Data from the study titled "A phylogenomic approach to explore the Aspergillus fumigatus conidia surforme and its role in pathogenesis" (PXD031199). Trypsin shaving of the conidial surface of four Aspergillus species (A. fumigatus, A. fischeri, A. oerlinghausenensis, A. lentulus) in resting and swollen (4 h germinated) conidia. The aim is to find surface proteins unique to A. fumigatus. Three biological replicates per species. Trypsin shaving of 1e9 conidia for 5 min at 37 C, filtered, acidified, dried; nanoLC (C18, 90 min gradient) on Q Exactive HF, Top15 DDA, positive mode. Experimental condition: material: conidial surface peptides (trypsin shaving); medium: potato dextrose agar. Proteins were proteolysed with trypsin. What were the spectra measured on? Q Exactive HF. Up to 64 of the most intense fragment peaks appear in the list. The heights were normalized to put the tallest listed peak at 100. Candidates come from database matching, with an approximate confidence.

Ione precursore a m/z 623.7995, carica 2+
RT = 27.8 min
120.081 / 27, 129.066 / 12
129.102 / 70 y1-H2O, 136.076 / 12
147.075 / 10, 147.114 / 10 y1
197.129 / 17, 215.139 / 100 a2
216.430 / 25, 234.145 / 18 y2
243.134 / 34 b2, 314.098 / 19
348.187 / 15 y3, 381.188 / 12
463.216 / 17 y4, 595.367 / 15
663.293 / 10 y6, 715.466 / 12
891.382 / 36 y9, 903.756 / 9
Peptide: ELLGGNAEDNSK (99%)
Modifications: none; Elemental formula: C50H83N15O22; Calculated mass: 1245.5837 Da; Matched intensity: 65%; Bond coverage: 7 of 11; Observed mass: 1245.584 Da; Order taken from the database: E1-L2, G4-N6, A7-E8